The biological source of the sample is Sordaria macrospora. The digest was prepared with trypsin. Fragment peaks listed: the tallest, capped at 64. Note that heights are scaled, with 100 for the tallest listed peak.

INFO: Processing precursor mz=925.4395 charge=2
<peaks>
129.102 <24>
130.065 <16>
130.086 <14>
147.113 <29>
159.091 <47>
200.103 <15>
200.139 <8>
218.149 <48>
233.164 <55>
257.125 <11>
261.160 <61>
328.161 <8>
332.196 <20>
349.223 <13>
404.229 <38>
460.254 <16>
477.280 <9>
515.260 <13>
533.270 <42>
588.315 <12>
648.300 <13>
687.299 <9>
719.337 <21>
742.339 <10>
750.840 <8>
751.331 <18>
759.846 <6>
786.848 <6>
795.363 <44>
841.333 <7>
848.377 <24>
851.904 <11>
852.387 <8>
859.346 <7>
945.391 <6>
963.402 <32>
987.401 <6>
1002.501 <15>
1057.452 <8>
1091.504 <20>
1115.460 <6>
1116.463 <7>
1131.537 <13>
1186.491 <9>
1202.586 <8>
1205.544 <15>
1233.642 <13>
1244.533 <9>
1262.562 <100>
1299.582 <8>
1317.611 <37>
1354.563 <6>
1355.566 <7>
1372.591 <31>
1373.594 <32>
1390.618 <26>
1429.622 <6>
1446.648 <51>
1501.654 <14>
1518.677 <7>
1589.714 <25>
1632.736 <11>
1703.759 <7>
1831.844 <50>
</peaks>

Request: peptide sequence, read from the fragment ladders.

The neutral mass of the precursor (m/z 925.4395, 2+) is 1848.864 Da.

Reading from the C-terminal end, the y series starts at water plus a proton (19.018):
y1 147.113: +128.095 = K
y2 218.149: +71.036 = A
y3 404.229: +186.080 = W
y4 533.270: +129.041 = E
y5 648.300: +115.030 = D
y6 719.337: +71.037 = A
y7 848.377: +129.040 = E
y8 963.402: +115.025 = D
y9 1091.504: +128.102 = K
y10 1205.544: +114.040 = N
y11 1262.562: +57.018 = G
y12 1390.618: +128.056 = Q
y13 1518.677: +128.059 = Q
y14 1589.714: +71.037 = A
The last y ion falls 260.16 short of MH+, which corresponds to possibly F + L/I (order not shown)

b series (read from the N-terminus; start 1.007, a proton):
b2 261.160: +260.153 = possibly F + L/I (order not shown)
b3 332.196: +71.036 = A
b4 460.254: +128.058 = Q
b5 588.315: +128.061 = Q
b ion 1002.501: +414.186 = a gap, not read here
b ion 1131.537: +129.036 = E
b ion 1202.586: +71.049 = A
b ion 1317.611: +115.025 = D
b ion 1446.648: +129.037 = E
b ion 1632.736: +186.088 = W
b ion 1703.759: +71.023 = A
Whole peptide (MH+, less water) minus the last b ion: 128.10 = K

Reading, N- to C-terminus: [260.153]AQQGNKDEADEWAK (unresolved stretches are given as masses).

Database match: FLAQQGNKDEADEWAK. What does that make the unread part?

Gap 260.153 -> FL (260.152)
Total: 1848.864 Da calculated, 1848.864 Da from the precursor.

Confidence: almost certain
Fragment ions: y1-H2O (129.102), y1-NH3 (130.086), y1 (147.113), Imm-W (159.091), AQ internal (200.103), y2-H2O (200.139), y2 (218.149), a2 (233.164), QQ internal (257.125), b2 (261.160), AQQ internal (328.161), b3 (332.196), y3 (404.229), b4 (460.254), y4-H2O (515.260), y4 (533.270), b5 (588.315), y5 (648.300), y12-NH3++ (687.299), y6 (719.337), y13-H2O++ (750.840), y13-NH3++ (751.331), y13++ (759.846), y14-NH3++ (786.848), y14++ (795.363), y7 (848.377), y15++ (851.904), b15++ (852.387), y8-H2O (945.391), y8 (963.402), b9 (1002.501), y9 (1091.504), b10 (1131.537), b11 (1202.586), y10 (1205.544), y11 (1262.562), b12-H2O (1299.582), b12 (1317.611), y12-NH3 (1373.594), y12 (1390.618), b13-NH3 (1429.622), b13 (1446.648), y13-NH3 (1501.654), y13 (1518.677), y14 (1589.714), b14 (1632.736), b15 (1703.759)